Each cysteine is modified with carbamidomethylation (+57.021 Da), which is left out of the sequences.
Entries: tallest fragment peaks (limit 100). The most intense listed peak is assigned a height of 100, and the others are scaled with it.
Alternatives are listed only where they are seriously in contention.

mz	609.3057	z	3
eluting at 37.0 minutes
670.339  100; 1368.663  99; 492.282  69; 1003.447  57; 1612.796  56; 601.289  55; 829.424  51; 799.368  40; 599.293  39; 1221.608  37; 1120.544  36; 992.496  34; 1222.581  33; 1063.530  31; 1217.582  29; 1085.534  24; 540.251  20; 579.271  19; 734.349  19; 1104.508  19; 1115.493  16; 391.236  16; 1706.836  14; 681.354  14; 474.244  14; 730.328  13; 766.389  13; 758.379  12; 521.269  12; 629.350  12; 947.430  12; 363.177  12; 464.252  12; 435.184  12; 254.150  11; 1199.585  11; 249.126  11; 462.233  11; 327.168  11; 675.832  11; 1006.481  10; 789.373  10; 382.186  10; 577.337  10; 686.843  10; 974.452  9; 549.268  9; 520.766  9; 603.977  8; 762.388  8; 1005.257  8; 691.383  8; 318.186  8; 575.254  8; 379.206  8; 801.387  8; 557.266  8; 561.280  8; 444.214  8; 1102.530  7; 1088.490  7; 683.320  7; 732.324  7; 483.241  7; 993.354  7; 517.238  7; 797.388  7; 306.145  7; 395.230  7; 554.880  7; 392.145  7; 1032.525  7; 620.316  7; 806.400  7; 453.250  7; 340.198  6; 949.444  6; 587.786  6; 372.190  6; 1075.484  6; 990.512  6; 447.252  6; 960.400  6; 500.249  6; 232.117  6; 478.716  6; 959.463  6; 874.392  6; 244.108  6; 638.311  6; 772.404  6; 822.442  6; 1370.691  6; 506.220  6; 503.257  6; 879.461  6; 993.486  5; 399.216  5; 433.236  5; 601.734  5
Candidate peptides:
1) TISGVFTGAYAEHPFTK	0.99
Calculated mass: 1824.9046 Da
Bonds covered: 11 of 16
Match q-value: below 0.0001
Protein match: Leucine--tRNA ligase (leuS, A5FMG2)
Protein's organism: Flavobacterium johnsoniae
Neutral mass: 1824.895 Da
Order not shown by the fragments: T1-I2, S3-V5, F15-K17
Peak annotations: int(FTG) 306.145 | int(HPF) 382.186 | y3 395.230 | int(HPFT) 483.241 | y4 492.282 | y5 629.350 | y12-H2O++ 675.832 | y6 758.379 | y15-H2O++ 797.388 | y15++ 806.400 | y7 829.424 | y8 992.496 | y9 1063.530 | y10-H2O 1102.530 | y10 1120.544 | y11 1221.608 | y12 1368.663 | y16-H2O 1706.836

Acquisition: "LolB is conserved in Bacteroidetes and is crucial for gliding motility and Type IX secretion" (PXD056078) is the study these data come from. Sample: Flavobacterium johnsoniae. The digesting enzyme was trypsin. Acquired on timsTOF Pro.